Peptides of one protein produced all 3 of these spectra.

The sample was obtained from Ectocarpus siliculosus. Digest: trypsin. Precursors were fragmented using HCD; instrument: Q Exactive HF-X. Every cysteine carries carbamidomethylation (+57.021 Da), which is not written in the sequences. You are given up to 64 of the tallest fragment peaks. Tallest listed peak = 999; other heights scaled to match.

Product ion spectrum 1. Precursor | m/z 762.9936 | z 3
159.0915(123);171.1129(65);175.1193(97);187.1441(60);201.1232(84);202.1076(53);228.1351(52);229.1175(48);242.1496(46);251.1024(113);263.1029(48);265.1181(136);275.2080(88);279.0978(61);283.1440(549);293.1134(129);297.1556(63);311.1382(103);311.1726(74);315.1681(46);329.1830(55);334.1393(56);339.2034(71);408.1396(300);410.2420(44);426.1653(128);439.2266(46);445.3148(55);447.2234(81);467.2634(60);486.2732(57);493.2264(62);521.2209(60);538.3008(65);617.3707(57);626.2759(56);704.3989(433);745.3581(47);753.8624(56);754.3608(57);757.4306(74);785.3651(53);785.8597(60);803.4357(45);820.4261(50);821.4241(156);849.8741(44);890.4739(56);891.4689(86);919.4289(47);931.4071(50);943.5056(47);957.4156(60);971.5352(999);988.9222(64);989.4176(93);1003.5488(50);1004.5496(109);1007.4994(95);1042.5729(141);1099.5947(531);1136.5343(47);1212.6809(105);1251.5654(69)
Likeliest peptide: YFDYEGNFDEWGM(+15.99)GDAVKK
Probability correct: 99%
Peaks accounted for: y2 +KK at 275.2080, y4 +AV at 445.3148, y6 +GD at 617.3707, y8 +GM(+15.99) at 821.4241, y9 +W at 1007.4994, y10 +E at 1136.5343, y11 +D at 1251.5654, y14^2 +GNF at 785.3651, y15^2 +E at 849.8741, y16^2 +Y at 931.4071, y17^2 +D at 988.9222, b2 +YF at 311.1382, b3 +D at 426.1653, y9-CH4SO at 943.5056, a2 at 283.1440, int DYE at 408.1396, imm. W at 159.0915, y14^2+i at 785.8597, y17^2+i at 989.4176

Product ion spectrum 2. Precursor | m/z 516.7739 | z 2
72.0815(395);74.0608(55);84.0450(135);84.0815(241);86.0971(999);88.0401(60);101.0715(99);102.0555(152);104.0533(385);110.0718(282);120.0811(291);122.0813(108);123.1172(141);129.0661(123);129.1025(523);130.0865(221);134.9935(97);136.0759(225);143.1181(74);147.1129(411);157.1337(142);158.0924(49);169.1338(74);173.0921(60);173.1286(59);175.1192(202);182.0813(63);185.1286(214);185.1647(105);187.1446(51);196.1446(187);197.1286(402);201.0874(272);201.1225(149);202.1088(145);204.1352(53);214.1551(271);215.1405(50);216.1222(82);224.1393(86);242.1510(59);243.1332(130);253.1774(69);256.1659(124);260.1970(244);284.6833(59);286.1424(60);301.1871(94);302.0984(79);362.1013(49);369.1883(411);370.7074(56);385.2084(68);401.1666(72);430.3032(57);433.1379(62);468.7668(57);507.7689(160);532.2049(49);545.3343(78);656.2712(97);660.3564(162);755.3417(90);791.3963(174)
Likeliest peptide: QIMDDAVIK
Probability correct: 99%
Peaks accounted for: y1 +K at 147.1129, y2 +I at 260.1970, y4 +AV at 430.3032, y5 +D at 545.3343, y6 +D at 660.3564, y7 +M at 791.3963, b2 +QI at 242.1510, y1-H2O at 129.1025, y1-NH3 at 130.0865, b2-H2O at 224.1393, b6-H2O at 656.2712, b7-H2O at 755.3417, a1 at 101.0715, a2 at 214.1551, parent-H2O^2 at 507.7689, int DAV at 286.1424, int DDA at 302.0984, int MDD at 362.1013, int DDAV at 401.1666, int MDDA at 433.1379, imm. V at 72.0815, imm. Q-NH3 at 84.0450, imm. K-NH3 at 84.0815, imm. L/I at 86.0971, imm. D at 88.0401, imm. M at 104.0533

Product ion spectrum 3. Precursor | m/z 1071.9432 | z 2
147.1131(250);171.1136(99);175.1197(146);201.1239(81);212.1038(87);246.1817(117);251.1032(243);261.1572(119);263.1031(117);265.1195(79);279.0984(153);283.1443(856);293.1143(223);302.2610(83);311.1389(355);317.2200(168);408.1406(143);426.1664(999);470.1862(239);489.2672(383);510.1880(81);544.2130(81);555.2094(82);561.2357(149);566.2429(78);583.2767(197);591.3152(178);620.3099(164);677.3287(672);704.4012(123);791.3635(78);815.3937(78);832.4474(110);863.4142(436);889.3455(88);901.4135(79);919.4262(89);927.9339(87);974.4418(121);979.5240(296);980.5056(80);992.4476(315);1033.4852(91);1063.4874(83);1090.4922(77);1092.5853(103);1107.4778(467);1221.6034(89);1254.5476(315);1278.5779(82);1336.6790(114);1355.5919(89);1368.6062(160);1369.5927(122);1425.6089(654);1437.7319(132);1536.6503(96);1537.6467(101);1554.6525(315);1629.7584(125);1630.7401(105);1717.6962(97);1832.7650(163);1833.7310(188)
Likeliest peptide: YFDYEGNFDEWGMGDAVK
Probability correct: 99%
Peaks accounted for: y1 +K at 147.1131, y2 +V at 246.1817, y3 +A at 317.2200, y5 +GD at 489.2672, y6 +M at 620.3099, y7 +G at 677.3287, y8 +W at 863.4142, y9 +E at 992.4476, y10 +D at 1107.4778, y11 +F at 1254.5476, y12 +N at 1368.6062, y13 +G at 1425.6089, y14 +E at 1554.6525, y16 +DY at 1832.7650, b2 +YF at 311.1389, b3 +D at 426.1664, b7 at 889.3455, y9-H2O at 974.4418, y14-H2O at 1536.6503, y14-NH3 at 1537.6467, a2 at 283.1443, int AV at 171.1136, int DY-CO at 251.1032, int FD at 263.1031, int YE-CO at 265.1195, int DY at 279.0984, int YE at 293.1143, int DYE at 408.1406, int FDYE at 555.2094

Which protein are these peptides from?
Signal peptidase complex subunit 2 (Spc2, D8LDY7).

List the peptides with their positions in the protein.
QIMDDAVIK (22-30), YFDYEGNFDEWGMGDAVK (152-169), YFDYEGNFDEWGMGDAVKK (152-170).

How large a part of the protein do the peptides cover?
covered=28; length=197 residues; coverage=14%